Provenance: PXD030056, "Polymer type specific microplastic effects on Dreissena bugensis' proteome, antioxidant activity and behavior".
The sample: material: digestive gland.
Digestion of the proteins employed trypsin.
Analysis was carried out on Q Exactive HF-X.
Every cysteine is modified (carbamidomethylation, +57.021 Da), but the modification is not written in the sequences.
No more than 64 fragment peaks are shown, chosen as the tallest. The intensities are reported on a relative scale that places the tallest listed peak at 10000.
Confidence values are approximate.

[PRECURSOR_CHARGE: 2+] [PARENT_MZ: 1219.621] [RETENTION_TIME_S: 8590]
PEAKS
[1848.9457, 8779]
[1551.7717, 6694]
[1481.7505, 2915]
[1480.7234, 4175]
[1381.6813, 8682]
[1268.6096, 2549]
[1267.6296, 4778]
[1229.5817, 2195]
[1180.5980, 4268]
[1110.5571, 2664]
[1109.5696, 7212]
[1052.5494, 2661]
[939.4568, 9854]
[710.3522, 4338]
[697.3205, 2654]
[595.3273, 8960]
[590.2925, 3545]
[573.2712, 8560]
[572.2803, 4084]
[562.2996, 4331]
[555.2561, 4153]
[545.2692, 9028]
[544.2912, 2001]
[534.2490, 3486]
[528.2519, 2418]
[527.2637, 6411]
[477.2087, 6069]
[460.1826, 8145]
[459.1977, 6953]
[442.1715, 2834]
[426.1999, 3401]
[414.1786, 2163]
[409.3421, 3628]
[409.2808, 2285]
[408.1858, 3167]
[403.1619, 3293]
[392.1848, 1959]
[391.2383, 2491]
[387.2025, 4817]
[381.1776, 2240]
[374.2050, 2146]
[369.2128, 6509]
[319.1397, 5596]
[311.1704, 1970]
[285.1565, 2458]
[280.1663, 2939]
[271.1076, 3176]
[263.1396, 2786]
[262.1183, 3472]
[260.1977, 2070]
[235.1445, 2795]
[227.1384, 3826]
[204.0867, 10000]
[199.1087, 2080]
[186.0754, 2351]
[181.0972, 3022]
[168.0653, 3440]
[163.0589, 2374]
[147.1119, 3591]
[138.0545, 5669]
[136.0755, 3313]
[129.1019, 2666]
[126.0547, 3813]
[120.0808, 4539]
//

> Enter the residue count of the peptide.
It contains 24 residues.

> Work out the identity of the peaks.
y1 +K at 147.1119, y2 +L at 260.1977, y3 +M at 391.2383, y5 +GF at 595.3273, y6 +D at 710.3522, y8 +TQ at 939.4568, y9 +I at 1052.5494, y10 +G at 1109.5696, y11 +A at 1180.5980, y12 +S at 1267.6296, y13 +N at 1381.6813, y14 +V at 1480.7234, y15 +A at 1551.7717, y18 +PTV at 1848.9457, b5 at 477.2087, b6 +L at 590.2925, y1-H2O at 129.1019, y3-NH3 at 374.2050, b4-NH3 at 403.1619, b5-H2O at 459.1977, b5-NH3 at 460.1826, b6-H2O at 572.2803, b6-NH3 at 573.2712, b16-H2O at 1481.7505, a6 at 562.2996, internal PT-H2O at 181.0972, internal PT at 199.1087, internal FN at 262.1183, internal NGL at 285.1565, internal FNG at 319.1397, internal GLPT at 369.2128, immonium F at 120.0808

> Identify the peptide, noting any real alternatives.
{"SAFNGLPTVAVNSAGITQDGFMLK": 0.99}

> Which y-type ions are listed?
y1, y2, y3, y5, y6, y8, y9, y10, y11, y12, y13, y14, y15 and y18.